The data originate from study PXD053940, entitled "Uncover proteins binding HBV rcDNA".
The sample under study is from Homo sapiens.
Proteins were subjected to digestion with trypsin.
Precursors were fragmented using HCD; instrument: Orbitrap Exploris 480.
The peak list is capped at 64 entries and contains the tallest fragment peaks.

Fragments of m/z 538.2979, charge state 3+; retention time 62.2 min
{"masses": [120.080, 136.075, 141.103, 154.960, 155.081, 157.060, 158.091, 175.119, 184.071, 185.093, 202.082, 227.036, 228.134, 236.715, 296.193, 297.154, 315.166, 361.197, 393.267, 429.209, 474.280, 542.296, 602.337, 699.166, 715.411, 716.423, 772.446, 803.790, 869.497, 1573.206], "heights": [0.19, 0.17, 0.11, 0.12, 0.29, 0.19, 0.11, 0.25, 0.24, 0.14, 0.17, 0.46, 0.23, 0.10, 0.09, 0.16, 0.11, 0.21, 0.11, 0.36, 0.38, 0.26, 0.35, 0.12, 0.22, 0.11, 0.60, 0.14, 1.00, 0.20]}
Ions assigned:
y_1	175.119
y_2	361.197
y_3	474.280
y_4	602.337
y_6	772.446
y_7	869.497
b_2	202.082
b_3	315.166
b_4	429.209
b_5	542.296
y_1-NH3	158.091
b_2-H2O	184.071
b_3-H2O	297.154
internal PG	155.081
internal LN	228.134
Proposed sequence: [Carbamidomethyl]-GSLNITTPGLQIWR - 0.75
Observed mass: 1611.872 Da